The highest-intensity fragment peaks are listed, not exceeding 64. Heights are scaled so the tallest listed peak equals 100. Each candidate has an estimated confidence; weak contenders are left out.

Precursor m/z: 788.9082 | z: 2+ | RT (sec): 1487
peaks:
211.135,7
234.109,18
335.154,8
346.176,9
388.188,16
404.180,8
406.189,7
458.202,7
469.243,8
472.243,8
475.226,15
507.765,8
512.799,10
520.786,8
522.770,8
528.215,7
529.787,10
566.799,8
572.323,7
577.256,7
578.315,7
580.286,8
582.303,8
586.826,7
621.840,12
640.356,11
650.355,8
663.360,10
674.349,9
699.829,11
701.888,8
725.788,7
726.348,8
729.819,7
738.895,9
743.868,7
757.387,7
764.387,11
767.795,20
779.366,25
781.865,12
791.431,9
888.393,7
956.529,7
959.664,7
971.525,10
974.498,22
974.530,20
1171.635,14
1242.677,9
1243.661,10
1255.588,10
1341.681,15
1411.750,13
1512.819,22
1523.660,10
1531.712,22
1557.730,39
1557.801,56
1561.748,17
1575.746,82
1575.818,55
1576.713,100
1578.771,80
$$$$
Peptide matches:
- VVM[+15.9949]EKPLGTSLATSQ, probability 0.99
Monoisotopic mass: 1575.8178 Da | Precursor error: -10.1 ppm | Backbone bonds with an ion: 9 of 14 | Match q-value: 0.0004 | From protein: Glucose-6-phosphate 1-dehydrogenase (zwf, Q8XCJ6) | Position in protein: 143-157 | Organism: Escherichia coli | Measured neutral mass: 1575.802 Da | Specificity: one end was not made by the enzyme
Peaks accounted for:
- 234.109: y2
- 335.154: y3
- 346.176: b3
- 388.188: y4-H2O
- 406.189: y4
- 475.226: b4
- 529.787: b10 2+
- 621.840: b12 2+
- 663.360: b13-H2O 2+
- 764.387: y8
- 971.525: b9
- 974.530: y10
- 1171.635: b11
- 1242.677: b12

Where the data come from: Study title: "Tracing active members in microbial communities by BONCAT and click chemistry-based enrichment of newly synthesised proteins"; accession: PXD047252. The study's record names Saccharomyces cerevisiae and Escherichia coli str. K-12 substr. W3110. Experimental condition: extract: newly synthesised protein eluate (amino acid-blocked streptavidin beads). Cleavage enzyme: trypsin. Acquired on Bruker Daltonics timsTOF series.